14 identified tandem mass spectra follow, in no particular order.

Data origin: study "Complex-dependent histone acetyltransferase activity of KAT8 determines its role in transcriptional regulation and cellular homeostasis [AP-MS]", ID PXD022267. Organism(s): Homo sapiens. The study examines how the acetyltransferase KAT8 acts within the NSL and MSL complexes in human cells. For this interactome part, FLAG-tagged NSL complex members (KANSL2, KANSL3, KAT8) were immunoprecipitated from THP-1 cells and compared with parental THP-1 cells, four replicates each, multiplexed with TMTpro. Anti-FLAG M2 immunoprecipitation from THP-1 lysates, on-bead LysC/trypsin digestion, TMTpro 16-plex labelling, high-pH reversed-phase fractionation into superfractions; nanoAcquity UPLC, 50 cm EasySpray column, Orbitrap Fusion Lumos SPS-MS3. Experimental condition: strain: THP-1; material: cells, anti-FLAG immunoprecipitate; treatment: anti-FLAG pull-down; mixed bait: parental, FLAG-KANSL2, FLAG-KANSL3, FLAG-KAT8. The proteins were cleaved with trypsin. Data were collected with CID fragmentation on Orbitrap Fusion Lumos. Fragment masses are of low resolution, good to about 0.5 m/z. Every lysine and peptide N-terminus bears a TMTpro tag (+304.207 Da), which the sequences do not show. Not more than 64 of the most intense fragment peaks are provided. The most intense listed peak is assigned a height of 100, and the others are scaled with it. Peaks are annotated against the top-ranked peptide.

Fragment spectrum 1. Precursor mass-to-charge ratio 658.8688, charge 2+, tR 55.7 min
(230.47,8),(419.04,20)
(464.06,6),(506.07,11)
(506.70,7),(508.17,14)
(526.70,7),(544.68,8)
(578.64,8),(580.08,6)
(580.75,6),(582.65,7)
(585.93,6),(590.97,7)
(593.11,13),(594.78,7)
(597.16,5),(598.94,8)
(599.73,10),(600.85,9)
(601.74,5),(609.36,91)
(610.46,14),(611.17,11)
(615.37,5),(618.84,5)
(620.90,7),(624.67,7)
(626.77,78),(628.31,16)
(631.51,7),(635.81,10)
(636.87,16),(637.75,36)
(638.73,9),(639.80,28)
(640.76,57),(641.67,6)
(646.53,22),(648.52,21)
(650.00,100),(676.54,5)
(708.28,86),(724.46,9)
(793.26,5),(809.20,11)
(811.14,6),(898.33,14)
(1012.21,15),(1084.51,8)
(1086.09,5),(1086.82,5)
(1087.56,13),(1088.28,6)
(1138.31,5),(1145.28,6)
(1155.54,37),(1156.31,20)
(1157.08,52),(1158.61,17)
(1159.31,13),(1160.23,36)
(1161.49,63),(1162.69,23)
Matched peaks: b1 (419.04); b2 (506.07); y2 (508.17); b3 (593.11); y3 (609.36); y3 iso1 (610.46); p-H2O^2 (650.00); b4 (708.28); y4 (724.46); y5-H2O (793.26); b5 (809.20); y5 (811.14); y6 (898.33)
Sequence: NSSDTGK (prob. 95%)
Error: +0.1 ppm | Backbone bonds with an ion: 5 of 6 | From protein: Cyclin-dependent kinase 12 (CDK12, Q9NYV4) | Species: Homo sapiens

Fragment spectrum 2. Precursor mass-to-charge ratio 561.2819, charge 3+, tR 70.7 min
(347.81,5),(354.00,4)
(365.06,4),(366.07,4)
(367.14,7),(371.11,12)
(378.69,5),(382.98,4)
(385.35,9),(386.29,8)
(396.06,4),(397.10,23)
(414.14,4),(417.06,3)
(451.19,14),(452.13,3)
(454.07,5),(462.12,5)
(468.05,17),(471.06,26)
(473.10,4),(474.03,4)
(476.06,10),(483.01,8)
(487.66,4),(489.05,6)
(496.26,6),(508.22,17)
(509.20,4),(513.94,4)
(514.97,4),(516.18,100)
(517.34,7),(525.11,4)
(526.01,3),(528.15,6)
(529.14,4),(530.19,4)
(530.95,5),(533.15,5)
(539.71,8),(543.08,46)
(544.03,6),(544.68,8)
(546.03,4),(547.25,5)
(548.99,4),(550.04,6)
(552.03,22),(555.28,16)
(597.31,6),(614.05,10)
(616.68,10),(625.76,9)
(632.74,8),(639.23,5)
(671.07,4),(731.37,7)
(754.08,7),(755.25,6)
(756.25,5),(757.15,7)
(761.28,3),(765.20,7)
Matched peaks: b2 (547.25); p-H2O^3 (555.28); y6 (731.37)
Sequence: ELM[+15.9949]AWNQAENR (prob. 90%)
Error: +1.4 ppm | Backbone bonds with an ion: 2 of 10 | From protein: Small ribosomal subunit protein mS26 (MRPS26, Q9BYN8) | Species: Homo sapiens

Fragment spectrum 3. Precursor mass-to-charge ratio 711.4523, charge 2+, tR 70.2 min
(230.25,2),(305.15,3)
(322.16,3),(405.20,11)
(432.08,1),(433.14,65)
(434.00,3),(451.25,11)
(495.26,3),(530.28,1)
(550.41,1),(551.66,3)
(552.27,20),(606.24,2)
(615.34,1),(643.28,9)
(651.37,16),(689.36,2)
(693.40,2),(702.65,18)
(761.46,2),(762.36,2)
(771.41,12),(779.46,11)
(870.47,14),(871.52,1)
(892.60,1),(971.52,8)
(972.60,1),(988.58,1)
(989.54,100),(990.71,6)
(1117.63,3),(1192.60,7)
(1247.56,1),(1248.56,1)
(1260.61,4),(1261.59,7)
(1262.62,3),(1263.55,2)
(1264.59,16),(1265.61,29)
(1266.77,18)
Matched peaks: a1 (405.20); b1 (433.14); b1 iso1 (434.00); y1 (451.25); y6^2 (495.26); b2 (530.28); y2 (552.27); a3 (615.34); b3 (643.28); y3 (651.37); p-H2O^2 (702.65); y4-H2O (761.46); y4-NH3 (762.36); b4 (771.41); y4 (779.46); b5 (870.47); b5 iso1 (871.52); b6 (971.52); y6 (989.54); y6 iso1 (990.71)
Sequence: QPLQVTK (prob. 99%)
Error: +0.1 ppm | Backbone bonds with an ion: 6 of 6 | From protein: Microspherule protein 1 (MCRS1, Q96EZ8) | Species: Homo sapiens

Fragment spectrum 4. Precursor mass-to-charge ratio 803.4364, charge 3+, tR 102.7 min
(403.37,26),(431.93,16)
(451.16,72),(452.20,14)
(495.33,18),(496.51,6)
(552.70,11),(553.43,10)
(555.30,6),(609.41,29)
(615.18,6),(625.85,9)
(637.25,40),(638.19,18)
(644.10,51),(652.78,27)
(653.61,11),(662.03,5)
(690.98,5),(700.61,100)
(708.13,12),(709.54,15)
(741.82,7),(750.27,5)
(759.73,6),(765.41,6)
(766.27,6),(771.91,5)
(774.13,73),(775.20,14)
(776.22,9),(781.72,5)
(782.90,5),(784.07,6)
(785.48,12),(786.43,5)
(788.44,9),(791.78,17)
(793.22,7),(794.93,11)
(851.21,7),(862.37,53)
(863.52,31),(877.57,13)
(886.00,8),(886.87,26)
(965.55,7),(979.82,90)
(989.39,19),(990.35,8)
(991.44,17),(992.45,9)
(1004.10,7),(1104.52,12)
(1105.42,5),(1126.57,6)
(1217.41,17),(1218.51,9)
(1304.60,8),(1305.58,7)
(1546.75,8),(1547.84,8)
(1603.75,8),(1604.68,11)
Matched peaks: y4^2 (403.37); y1 (451.16); y1 iso1 (452.20); b6^2 (495.33); y7^2 or b7^2 (552.70); b8^2 (609.41); y2 (637.25); y2 iso1 (638.19); y9^2 or b9^2 (652.78); b10^2 (709.54); y11^2 (759.73); b11^2 (774.13); y4-NH3 (788.44); b12-H2O^2 (793.22); y5 (862.37); y5 iso1 (863.52); b14-H2O^2 (877.57); b14^2 (886.87); b15^2 (979.82); b6 (989.39); b6 iso1 (990.35); y6 (991.44); y6 iso1 (992.45); y7 (1104.52); y7 iso1 (1105.42); b8 (1217.41); b8 iso1 (1218.51); y9 or b9 (1304.60); b11 (1546.75); b11 iso1 (1547.84); b12 (1603.75)
Sequence: DNQIDVDLSLEGPAWK (prob. 99%)
Error: -0.3 ppm | Backbone bonds with an ion: 9 of 15 | From protein: Microspherule protein 1 (MCRS1, Q96EZ8) | Species: Homo sapiens

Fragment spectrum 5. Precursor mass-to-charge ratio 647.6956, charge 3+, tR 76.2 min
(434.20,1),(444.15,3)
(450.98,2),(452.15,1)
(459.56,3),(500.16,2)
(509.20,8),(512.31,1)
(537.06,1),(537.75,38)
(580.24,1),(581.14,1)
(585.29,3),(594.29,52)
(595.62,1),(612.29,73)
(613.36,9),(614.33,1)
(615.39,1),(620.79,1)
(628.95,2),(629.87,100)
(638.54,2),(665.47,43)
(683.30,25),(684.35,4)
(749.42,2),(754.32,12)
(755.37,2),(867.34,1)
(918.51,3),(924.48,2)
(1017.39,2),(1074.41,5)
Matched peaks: y4 (444.15); b6^2 (509.20); b7^2 (537.75); b8-H2O^2 (585.29); b8^2 (594.29); y6 (612.29); y6 iso1 (613.36); b9^2 (629.87); b10^2 (665.47); y7 (683.30); y7 iso1 (684.35); y8 (754.32); y8 iso1 (755.37); b5 (918.51); y10 (924.48); b6 (1017.39); b7 (1074.41)
Sequence: INQEEVGLAAPAPTAR (prob. 90%)
Error: -0.1 ppm | Backbone bonds with an ion: 7 of 15 | From protein: Myeloid cell nuclear differentiation antigen (MNDA, P41218) | Species: Homo sapiens

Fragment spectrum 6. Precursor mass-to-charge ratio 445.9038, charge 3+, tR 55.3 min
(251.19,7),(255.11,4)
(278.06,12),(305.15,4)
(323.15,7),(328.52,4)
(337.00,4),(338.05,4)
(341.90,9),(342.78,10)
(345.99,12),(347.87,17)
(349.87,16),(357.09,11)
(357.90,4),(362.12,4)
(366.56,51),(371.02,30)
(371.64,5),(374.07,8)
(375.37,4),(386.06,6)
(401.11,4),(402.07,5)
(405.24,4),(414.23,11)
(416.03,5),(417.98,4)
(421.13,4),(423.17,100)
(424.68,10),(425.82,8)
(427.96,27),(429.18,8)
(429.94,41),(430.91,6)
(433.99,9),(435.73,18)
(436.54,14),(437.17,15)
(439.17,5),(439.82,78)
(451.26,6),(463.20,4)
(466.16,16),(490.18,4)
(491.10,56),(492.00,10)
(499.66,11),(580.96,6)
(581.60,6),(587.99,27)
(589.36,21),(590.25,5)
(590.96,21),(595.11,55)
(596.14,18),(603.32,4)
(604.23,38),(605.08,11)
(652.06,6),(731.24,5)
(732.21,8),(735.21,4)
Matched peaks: b1 (362.12); y5^2 (366.56); b4^2 (371.02); y6^2 (423.17); b5^2 (435.73); p-H2O^3 (439.82); a2 (463.20); y3 (466.16); b2 (491.10); b2 iso1 (492.00); b6^2 (499.66); y4 (595.11); y4 iso1 (596.14); b3 (604.23); b3 iso1 (605.08); y5 (732.21)
Sequence: GELHEQYR (prob. 99%)
Error: -0.6 ppm | Backbone bonds with an ion: 6 of 7 | From protein: Dedicator of cytokinesis protein 8 (DOCK8, Q8NF50) | Species: Homo sapiens

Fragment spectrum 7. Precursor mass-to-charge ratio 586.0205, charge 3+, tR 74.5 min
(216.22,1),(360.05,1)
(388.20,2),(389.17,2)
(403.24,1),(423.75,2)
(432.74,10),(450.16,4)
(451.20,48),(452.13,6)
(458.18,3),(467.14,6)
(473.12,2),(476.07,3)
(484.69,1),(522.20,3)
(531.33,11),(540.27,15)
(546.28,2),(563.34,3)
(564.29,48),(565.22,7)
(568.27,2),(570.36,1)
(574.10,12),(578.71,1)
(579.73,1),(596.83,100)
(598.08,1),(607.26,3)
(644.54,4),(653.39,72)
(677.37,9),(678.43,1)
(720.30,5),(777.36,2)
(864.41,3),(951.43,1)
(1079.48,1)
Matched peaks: b5^2 (389.17); b6^2 (432.74); y1 (451.20); y1 iso1 (452.13); b7-H2O^2 (467.14); b7^2 (476.07); b8-H2O^2 (531.33); b8^2 (540.27); y2-H2O (546.28); y2 (564.29); y2 iso1 (565.22); b9^2 (596.83); b3 (607.26); b10^2 (653.39); y3 (677.37); y3 iso1 (678.43); b4 (720.30); b5 (777.36); b6 (864.41); b7 (951.43); b8 (1079.48)
Sequence: SSQIGSSQLLK (prob. 99%)
Error: +0.5 ppm | Backbone bonds with an ion: 8 of 10 | From protein: KAT8 regulatory NSL complex subunit 3 (KANSL3, Q9P2N6) | Species: Homo sapiens

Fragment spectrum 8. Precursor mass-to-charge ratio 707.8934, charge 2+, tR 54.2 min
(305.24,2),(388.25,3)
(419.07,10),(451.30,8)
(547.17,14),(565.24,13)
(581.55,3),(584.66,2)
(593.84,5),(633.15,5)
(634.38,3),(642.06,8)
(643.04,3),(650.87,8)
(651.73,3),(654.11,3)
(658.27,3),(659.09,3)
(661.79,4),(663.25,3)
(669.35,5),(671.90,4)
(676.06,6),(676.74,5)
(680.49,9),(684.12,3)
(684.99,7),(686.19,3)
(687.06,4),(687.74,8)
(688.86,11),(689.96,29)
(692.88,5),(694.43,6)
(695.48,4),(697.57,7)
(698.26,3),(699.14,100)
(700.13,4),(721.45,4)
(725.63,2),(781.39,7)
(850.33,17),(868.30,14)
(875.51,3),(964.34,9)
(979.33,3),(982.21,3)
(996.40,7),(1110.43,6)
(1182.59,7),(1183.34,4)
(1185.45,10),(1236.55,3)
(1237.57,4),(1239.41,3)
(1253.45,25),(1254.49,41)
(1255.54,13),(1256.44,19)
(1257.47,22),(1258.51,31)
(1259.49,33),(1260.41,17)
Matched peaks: b1 (419.07); y1 (451.30); b2 (547.17); y2 (565.24); y3 (694.43); p-H2O^2 (699.14); y4 (781.39); b5 (850.33); y5 (868.30); b6 (964.34); y6-NH3 (979.33); y6 (996.40)
Sequence: NQSSENK (prob. 99%)
Error: +1.0 ppm | Backbone bonds with an ion: 6 of 6 | From protein: Phosphatidylserine lipase ABHD16A (ABHD16A, O95870) | Species: Homo sapiens

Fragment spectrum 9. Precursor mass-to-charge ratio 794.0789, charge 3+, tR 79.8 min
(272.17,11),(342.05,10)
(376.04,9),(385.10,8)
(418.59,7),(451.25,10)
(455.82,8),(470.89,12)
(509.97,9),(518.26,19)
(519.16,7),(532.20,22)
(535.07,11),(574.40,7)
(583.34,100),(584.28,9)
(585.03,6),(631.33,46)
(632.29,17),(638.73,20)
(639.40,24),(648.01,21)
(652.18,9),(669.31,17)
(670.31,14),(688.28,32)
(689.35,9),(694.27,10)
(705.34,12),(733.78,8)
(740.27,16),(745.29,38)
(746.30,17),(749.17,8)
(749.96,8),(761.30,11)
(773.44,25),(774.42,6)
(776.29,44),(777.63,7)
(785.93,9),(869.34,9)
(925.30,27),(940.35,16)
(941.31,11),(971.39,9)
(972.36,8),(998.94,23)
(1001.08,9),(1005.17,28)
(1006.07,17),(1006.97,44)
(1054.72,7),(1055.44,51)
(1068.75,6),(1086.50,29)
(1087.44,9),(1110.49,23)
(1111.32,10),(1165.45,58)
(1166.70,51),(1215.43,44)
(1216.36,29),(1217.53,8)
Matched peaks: y2 (272.17); b1 (376.04); y3 (385.10); y8^2 or y13^3 (470.89); b3 (518.26); b3 iso1 (519.16); y4 (532.20); y11-H2O^2 (574.40); y11^2 (583.34); b4 (631.33); b4 iso1 (632.29); y12-H2O^2 (638.73); y12^2 or b11-H2O^2 (648.01); y5 (669.31); b5 (688.28); b5 iso1 (689.35); y13^2 (705.34); y6 (740.27); b6 (745.29); b6 iso1 (746.30); y7 (869.34); b17^2 (925.30); y8 (940.35); y8 iso1 (941.31); b8 (971.39); b18^2 (998.94); b19^2 (1055.44); b9 (1086.50); b9 iso1 (1087.44); y11 (1165.45); b10 (1215.43); b10 iso1 (1216.36)
Sequence: AAALGGPEDEPGAAEAHFLPR (prob. 99%)
Error: +0.2 ppm | Backbone bonds with an ion: 15 of 20 | From protein: Male-specific lethal 1 homolog (MSL1, Q68DK7) | Species: Homo sapiens

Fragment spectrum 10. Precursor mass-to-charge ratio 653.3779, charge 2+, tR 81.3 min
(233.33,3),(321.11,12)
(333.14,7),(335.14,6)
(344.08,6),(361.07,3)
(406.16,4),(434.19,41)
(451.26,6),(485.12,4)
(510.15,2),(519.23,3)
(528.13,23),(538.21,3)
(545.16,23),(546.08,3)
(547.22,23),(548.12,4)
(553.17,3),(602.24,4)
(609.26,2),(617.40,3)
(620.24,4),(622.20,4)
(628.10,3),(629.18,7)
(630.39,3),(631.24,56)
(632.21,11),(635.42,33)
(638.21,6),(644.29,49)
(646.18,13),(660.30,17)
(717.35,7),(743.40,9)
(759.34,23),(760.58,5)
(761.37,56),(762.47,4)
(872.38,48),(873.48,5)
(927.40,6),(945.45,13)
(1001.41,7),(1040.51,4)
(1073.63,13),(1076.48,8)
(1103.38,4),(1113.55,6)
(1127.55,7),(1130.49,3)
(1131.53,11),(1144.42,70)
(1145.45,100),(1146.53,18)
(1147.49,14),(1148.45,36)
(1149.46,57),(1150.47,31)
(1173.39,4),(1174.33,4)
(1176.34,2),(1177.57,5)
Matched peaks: y2-NH3 (344.08); y2 (361.07); a1 (406.16); b1 (434.19); a2 (519.23); y4-NH3 (528.13); y4 (545.16); y4 iso1 (546.08); b2 (547.22); b2 iso1 (548.12); y5-NH3 (629.18); p-H2O^2 (644.29); y5 (646.18); b3 (660.30); b4-H2O (743.40); y6 (759.34); b4 (761.37); b4 iso1 (762.47); y7 (872.38); y7 iso1 (873.48); b6-H2O (927.40); b6 (945.45); b7-H2O (1113.55); b7 (1131.53)
Sequence: EILTPSWR (prob. 99%)
Error: -0.1 ppm | Backbone bonds with an ion: 6 of 7

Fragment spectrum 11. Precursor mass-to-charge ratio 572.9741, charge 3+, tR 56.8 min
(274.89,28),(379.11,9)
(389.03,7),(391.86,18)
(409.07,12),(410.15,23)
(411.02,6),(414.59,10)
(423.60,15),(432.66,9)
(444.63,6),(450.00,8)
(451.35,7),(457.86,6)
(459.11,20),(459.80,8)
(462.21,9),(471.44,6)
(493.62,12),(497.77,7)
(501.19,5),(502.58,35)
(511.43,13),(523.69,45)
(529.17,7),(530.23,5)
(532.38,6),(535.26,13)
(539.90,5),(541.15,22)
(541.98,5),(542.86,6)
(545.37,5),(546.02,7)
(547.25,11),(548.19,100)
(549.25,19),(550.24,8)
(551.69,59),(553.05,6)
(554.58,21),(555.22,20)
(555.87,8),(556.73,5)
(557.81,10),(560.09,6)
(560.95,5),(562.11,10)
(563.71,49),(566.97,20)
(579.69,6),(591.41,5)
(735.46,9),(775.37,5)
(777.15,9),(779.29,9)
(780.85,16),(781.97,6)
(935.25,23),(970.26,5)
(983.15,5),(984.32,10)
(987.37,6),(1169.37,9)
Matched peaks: y2^2 (274.89); y4^2 (391.86); b5^2 (432.66); y1 (451.35); b7-H2O^2 (502.58); y2 (548.19); y2 iso1 (549.25); p-H2O^3 (566.97); b8 (1169.37)
Sequence: QQDTSASM[+15.9949]PK (prob. 95%)
Error: -0.3 ppm | Backbone bonds with an ion: 4 of 9 | From protein: MSL complex subunit 3 (MSL3, Q8N5Y2) | Species: Homo sapiens

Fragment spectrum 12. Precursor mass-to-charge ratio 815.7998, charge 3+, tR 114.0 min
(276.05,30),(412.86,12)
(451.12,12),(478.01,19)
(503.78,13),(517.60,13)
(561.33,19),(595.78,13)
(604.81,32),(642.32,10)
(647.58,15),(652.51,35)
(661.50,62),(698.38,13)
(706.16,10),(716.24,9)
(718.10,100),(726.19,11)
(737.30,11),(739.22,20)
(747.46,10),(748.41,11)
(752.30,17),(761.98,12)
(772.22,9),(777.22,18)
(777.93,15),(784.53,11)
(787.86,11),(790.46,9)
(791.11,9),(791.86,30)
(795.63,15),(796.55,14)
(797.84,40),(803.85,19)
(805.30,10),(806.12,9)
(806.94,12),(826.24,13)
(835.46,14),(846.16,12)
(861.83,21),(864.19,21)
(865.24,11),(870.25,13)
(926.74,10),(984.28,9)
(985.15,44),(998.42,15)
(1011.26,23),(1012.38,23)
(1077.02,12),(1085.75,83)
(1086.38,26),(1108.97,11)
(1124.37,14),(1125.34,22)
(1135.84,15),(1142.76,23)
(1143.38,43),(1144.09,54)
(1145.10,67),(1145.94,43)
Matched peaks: y2 (276.05); b2^2 (412.86); y4 (478.01); b5^2 (561.33); b6^2 (604.81); b7^2 (661.50); y6 (706.16); b8^2 (718.10); b1 (737.30); y7 (777.22); b9^2 (791.86); y8 (864.19); y8 iso1 (865.24); y9 (1011.26); b15^2 (1085.75); y10 (1124.37)
Sequence: KSPLSSILFSALDSDTR (prob. 99%)
Error: +0.2 ppm | Backbone bonds with an ion: 11 of 16 | From protein: KAT8 regulatory NSL complex subunit 1 (KANSL1, Q7Z3B3) | Species: Homo sapiens

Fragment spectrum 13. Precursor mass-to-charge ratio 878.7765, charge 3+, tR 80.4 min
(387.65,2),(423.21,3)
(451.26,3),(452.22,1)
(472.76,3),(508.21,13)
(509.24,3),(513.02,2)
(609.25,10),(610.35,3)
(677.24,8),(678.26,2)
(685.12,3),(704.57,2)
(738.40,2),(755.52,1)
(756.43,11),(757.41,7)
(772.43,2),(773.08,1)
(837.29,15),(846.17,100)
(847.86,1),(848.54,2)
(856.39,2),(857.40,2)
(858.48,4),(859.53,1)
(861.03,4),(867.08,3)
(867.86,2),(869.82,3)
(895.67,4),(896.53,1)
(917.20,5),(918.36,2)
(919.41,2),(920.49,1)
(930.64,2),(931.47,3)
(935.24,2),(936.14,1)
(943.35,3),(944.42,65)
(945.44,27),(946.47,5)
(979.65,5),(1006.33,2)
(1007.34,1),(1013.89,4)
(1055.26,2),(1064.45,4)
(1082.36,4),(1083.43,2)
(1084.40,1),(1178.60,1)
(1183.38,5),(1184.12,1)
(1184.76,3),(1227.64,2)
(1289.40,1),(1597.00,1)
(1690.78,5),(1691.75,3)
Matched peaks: y1 (451.26); y2 (508.21); y2 iso1 (509.24); y3 (609.25); y3 iso1 (610.35); b3 (677.24); b3 iso1 (678.26); y10^2 (704.57); y4 (756.43); y13-NH3^2 or y13-H2O^2 (837.29); y13^2 (846.17); b14^2 (858.48); y14^2 (895.67); b6 (944.42); b6 iso1 (945.44); y16^2 (979.65); b17^2 (1064.45); y13 (1690.78); y13 iso1 (1691.75)
Sequence: EDQPAVPGETQGDSYFTGK (prob. 99%)
Error: -1.1 ppm | Backbone bonds with an ion: 9 of 18 | From protein: WD repeat-containing protein 3 (WDR3, Q9UNX4) | Species: Homo sapiens

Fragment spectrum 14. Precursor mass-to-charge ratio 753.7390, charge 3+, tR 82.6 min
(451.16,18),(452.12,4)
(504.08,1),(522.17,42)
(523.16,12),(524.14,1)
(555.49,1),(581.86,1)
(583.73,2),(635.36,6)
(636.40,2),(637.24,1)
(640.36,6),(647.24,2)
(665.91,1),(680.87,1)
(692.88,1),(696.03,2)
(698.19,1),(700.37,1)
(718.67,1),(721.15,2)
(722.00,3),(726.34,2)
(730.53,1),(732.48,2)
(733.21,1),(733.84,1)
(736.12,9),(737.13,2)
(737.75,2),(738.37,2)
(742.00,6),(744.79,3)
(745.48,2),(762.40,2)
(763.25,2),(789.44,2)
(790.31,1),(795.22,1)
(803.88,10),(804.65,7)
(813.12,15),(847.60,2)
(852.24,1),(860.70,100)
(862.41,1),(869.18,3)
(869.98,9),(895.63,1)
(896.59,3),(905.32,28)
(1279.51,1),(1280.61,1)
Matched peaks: y1 (451.16); y1 iso1 (452.12); y2 (522.17); y2 iso1 (523.16); y3 (635.36); y3 iso1 (636.40); b9^2 (640.36); y4 (736.12); y4 iso1 (737.13); b12-H2O^2 (803.88); b12^2 (813.12); b13-H2O^2 (860.70); b13^2 (869.18); b14^2 (905.32)
Sequence: NLTEEM[+15.9949]AGLDETIAK (prob. 90%)
Error: -0.4 ppm | Backbone bonds with an ion: 5 of 14